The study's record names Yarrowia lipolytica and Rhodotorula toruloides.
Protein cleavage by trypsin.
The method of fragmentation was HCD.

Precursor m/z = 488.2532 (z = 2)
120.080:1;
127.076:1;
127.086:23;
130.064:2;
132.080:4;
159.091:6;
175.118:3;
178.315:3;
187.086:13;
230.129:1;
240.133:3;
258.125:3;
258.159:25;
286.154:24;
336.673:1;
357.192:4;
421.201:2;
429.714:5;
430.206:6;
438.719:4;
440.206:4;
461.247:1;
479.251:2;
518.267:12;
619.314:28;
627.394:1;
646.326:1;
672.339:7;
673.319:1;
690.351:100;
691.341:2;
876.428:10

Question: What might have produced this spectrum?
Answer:
* VWATGNTAR | 0.99

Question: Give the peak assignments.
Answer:
159.091 → immonium W
175.118 → y1
230.129 → WA-CO internal
258.125 → WA internal
258.159 → a2
286.154 → b2
336.673 → y7-H2O^2+
357.192 → b3
429.714 → y8-H2O^2+
430.206 → y8-NH3^2+
438.719 → y8^2+
461.247 → y4
479.251 → p-H2O^2+
518.267 → y5
619.314 → y6
672.339 → y7-H2O
673.319 → y7-NH3
690.351 → y7
876.428 → y8